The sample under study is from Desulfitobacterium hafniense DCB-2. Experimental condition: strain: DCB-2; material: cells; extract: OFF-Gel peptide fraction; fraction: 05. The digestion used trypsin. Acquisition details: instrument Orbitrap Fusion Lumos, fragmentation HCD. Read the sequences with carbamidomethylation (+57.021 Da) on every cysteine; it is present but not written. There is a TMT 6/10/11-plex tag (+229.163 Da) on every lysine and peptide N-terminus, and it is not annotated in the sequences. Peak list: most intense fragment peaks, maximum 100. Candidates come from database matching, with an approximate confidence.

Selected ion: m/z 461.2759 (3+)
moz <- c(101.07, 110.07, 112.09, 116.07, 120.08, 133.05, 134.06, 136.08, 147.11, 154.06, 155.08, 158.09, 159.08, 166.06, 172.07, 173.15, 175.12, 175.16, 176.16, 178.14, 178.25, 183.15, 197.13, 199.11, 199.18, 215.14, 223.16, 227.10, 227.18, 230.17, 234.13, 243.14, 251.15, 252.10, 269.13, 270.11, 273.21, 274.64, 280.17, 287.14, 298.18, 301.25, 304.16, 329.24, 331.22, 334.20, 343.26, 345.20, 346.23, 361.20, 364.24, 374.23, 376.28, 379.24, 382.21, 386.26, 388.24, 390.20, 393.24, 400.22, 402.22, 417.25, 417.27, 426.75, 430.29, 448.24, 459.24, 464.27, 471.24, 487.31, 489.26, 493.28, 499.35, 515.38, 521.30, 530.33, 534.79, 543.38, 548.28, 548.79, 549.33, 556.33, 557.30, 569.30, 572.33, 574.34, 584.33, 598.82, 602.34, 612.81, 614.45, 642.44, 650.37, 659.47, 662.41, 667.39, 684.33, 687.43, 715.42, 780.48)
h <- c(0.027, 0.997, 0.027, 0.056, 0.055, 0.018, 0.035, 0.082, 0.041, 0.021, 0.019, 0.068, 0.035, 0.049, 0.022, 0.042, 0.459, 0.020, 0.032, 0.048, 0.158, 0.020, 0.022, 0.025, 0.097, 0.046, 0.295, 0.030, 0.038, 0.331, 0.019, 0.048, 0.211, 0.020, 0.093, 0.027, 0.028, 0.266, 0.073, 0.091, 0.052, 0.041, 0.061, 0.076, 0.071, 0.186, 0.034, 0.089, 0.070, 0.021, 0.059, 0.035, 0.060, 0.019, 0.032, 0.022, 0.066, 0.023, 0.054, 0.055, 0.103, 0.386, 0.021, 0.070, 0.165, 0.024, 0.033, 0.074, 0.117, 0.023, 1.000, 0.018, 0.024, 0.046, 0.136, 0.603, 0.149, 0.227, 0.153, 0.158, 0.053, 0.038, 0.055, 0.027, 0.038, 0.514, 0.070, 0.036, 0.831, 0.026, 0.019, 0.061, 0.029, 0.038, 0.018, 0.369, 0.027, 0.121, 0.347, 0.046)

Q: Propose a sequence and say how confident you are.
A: DGSLIHIIER - 99%

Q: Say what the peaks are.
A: 110.07: immonium H; 112.09: immonium R-NH3; 158.09: y1-NH3; 175.12: y1; 199.18: LI-CO internal; 215.14: IE-CO internal; 223.16: IH-CO internal; 227.18: LI internal; 230.17: intact tag; 243.14: IE internal; 251.15: IH internal; 287.14: y2-NH3; 304.16: y2; 334.20: y5²⁺; 345.20: b1; 364.24: LIH internal; 374.23: a2; 400.22: y3-NH3; 402.22: b2; 417.25: y3; 426.75: b6²⁺; 471.24: b3-H2O; 489.26: b3; 493.28: HIIE internal; 530.33: y4; 574.34: a4; 584.33: b4-H2O; 602.34: b4; 650.37: y5-NH3; 667.39: y5; 687.43: a5; 715.42: b5; 780.48: y6

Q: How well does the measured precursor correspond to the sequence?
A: m/z calculated: 461.2715. Resulting error: +9.4 ppm.